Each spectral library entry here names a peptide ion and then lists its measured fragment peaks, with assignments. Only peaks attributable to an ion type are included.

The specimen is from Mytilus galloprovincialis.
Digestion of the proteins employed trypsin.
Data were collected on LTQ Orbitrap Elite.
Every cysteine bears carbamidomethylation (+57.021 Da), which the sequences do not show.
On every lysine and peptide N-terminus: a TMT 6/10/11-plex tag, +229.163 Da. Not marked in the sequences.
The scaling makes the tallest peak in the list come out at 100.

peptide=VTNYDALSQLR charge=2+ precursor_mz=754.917
101.070 | 7 "Imm-Q"
136.076 | 19 "Imm-Y"
158.092 | 13 "y1-17"
175.119 | 37 "y1"
230.170 | 100 "cleaved tag"
271.176 | 9 "y2-17"
301.243 | 31 "a1"
329.239 | 25 "b1"
430.285 | 11 "b2"
544.330 | 23 "b3"
687.415 | 90 "y6"
707.389 | 20 "b4"
802.437 | 8 "y7"
822.418 | 74 "b5"
893.454 | 59 "b6"
965.503 | 8 "y8"
1006.538 | 16 "b7"
1079.552 | 34 "y9"
1093.567 | 14 "b8"
1180.595 | 49 "y10"
Probability correct: 99%

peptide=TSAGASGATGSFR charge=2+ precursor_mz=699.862
120.081 | 46 "Imm-F"
175.119 | 44 "y1"
230.170 | 80 "cleaved tag"
303.223 | 20 "a1"
305.161 | 24 "y2-17"
331.219 | 26 "b1"
489.288 | 28 "b3"
617.345 | 31 "b5"
761.396 | 36 "b7"
832.434 | 32 "b8"
853.416 | 27 "y9"
910.436 | 33 "y10"
990.497 | 23 "b10"
1068.505 | 100 "y12"
Probability correct: 99%

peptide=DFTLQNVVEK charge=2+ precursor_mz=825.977
230.171 | 100 "cleaved tag"
345.197 | 58 "b1"
376.275 | 50 "y1"
464.270 | 29 "a2"
492.266 | 34 "b2"
505.319 | 52 "y2"
565.319 | 23 "a3"
575.305 | 9 "b3-18"
593.314 | 89 "b3"
604.387 | 44 "y3"
678.404 | 17 "a4"
703.454 | 17 "y4"
706.397 | 47 "b4"
806.458 | 13 "a5"
817.501 | 33 "y5"
834.455 | 79 "b5"
920.501 | 11 "a6"
928.530 | 18 "y6-17"
945.557 | 20 "y6"
948.499 | 69 "b6"
1019.566 | 26 "a7"
1047.568 | 71 "b7"
1058.637 | 18 "y7"
1146.636 | 36 "b8"
1159.689 | 23 "y8"
1275.682 | 18 "b9"
1306.749 | 14 "y9"
Probability correct: 99%

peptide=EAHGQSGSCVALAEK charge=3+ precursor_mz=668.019
110.071 | 21 "Imm-H"
230.170 | 42 "cleaved tag"
359.212 | 10 "b1"
376.274 | 50 "y1"
402.253 | 10 "a2"
430.250 | 26 "b2"
505.318 | 50 "y2"
567.308 | 34 "b3"
576.354 | 100 "y3"
624.327 | 25 "b4"
689.439 | 82 "y4"
752.385 | 13 "b5"
760.475 | 88 "y5"
859.545 | 18 "y6"
983.474 | 14 "b8"
1608.758 | 17 "b14-18"
Probability correct: 99%

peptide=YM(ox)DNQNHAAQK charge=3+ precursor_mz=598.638
110.070 | 81 "Imm-H"
209.103 | 6 "HA internal"
230.170 | 44 "cleaved tag"
365.238 | 40 "a1"
376.275 | 22 "y1"
393.233 | 12 "b1"
476.269 | 10 "b2-64"
504.334 | 28 "y2"
575.370 | 100 "y3"
591.296 | 29 "b3-64"
646.408 | 75 "y4"
655.294 | 8 "b3"
705.336 | 13 "b4-64"
769.336 | 11 "b4"
783.474 | 7 "y5"
833.397 | 22 "b5-64"
897.398 | 8 "b5"
897.508 | 11 "y6"
947.439 | 65 "b6-64"
1011.437 | 28 "b6"
Probability correct: 99%